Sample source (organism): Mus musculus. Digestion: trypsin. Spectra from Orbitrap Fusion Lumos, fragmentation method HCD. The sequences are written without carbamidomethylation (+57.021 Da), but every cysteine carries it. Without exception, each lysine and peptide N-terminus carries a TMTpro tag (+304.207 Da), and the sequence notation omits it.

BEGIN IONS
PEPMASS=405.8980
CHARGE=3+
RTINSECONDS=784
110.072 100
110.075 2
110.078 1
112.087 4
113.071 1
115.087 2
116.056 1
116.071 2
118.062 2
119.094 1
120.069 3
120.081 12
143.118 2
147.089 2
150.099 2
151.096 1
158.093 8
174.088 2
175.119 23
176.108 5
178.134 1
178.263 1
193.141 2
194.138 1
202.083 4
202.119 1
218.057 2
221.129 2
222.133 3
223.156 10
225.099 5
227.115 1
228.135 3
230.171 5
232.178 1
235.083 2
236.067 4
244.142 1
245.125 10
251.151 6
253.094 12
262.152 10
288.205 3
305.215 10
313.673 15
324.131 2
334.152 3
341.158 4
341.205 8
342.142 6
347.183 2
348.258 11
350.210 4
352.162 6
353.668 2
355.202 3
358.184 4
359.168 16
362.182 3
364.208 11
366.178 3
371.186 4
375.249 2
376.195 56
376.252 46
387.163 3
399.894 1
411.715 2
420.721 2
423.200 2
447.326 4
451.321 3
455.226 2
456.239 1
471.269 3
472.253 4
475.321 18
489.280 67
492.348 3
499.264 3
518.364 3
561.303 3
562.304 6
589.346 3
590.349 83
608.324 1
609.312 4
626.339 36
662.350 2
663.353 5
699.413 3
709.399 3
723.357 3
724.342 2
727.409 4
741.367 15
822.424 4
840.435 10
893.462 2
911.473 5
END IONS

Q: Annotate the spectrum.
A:
  175.12 y1
  262.15 y2
  376.20 y3
  489.28 y4
  626.34 y5
  313.67 y5++
  741.37 y6
  371.19 y6++
  840.44 y7
  420.72 y7++
  376.25 b1
  475.32 b2
  590.35 b3
  727.41 b4
  364.21 b4++
  158.09 y1-NH3
  244.14 y2-H2O
  245.13 y2-NH3
  358.18 y3-H2O
  359.17 y3-NH3
  471.27 y4-H2O
  472.25 y4-NH3
  608.32 y5-H2O
  609.31 y5-NH3
  723.36 y6-H2O
  724.34 y6-NH3
  362.18 y6-H2O++
  822.42 y7-H2O
  411.72 y7-H2O++
  709.40 b4-H2O
  355.20 b4-H2O++
  348.26 a1
  447.33 a2
  699.41 a4
  399.89 parent-H2O+++
  174.09 internal NS-CO
  202.08 internal NS
  223.16 internal HI-CO
  225.10 internal DH-CO
  228.14 internal IN
  251.15 internal HI
  253.09 internal DH
  352.16 internal VDH
  366.18 internal DHI
  110.07 immonium H
  112.09 immonium R-NH3
  305.22 intact tag

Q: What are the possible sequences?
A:
1. AVDHINSR	0.99

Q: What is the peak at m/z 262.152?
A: m/z 262.152 = y2; the last 2 residues (SR), charge 1+.

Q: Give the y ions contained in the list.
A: y1, y2, y3, y4, y5, y6 and y7.

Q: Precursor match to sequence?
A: The theoretical value, m/z 405.8970, yields a relative error of +2.4 ppm.

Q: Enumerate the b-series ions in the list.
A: b1, b2, b3 and b4.